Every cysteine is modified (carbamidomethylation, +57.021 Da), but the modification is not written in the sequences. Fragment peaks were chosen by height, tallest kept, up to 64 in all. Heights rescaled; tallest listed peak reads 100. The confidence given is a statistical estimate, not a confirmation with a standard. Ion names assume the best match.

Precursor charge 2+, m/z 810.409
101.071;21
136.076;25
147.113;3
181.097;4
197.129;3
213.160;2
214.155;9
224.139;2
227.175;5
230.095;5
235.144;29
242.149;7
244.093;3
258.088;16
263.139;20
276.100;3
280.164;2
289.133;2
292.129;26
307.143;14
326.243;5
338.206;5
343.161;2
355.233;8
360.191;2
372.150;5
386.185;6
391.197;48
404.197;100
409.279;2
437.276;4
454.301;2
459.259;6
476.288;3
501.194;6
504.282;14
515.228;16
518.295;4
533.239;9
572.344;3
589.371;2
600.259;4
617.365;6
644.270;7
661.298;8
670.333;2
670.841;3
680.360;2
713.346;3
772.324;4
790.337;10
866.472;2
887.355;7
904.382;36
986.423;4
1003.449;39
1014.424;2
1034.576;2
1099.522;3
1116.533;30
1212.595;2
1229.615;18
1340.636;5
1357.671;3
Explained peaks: 404.197 y3, 391.197 b3, 1003.449 y8, 904.382 y7, 1116.533 y9, 235.144 a2, 292.129 internal YQ, 136.076 immonium Y, 101.071 immonium Q, 263.139 b2, 1229.615 y10, 258.088 internal PC, 515.228 y4-H2O, 307.143 y2, 504.282 b4, 790.337 y6, 533.239 y4, 214.155 internal QL-CO, 661.298 y5, 355.233 internal QLL, 887.355 y7-NH3, 242.149 internal QL, 644.270 y5-NH3, 386.185 y3-H2O, 501.194 internal NEQE, 617.365 b5, 227.175 internal LL, 326.243 internal LLV, 230.095 internal PC-CO, 372.150 internal NEQ, 772.324 y6-H2O, 518.295 internal YQLL, 986.423 y8-NH3, 147.113 y1, 1357.671 y11, 476.288 a4, 244.093 internal NE, 670.841 y11-H2O++ M+1, 1212.595 y10-NH3, 670.333 y11-H2O++, 213.160 internal LV, 454.301 internal QLLV, 289.133 y2-H2O, 589.371 a5, 343.161 internal VNE
Likeliest peptide: VYQLLVNEQEPCK
Match confidence: 0.99
Formula: C71H114N18O23S | Theoretical neutral mass: 1618.8025 Da | Explained intensity: 91% | Bonds covered: 11 of 12 | Measured neutral mass: 1618.803 Da | Order not shown by the fragments: V1-Y2

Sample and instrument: Proteins were digested with trypsin. Data were collected on Orbitrap Fusion Lumos.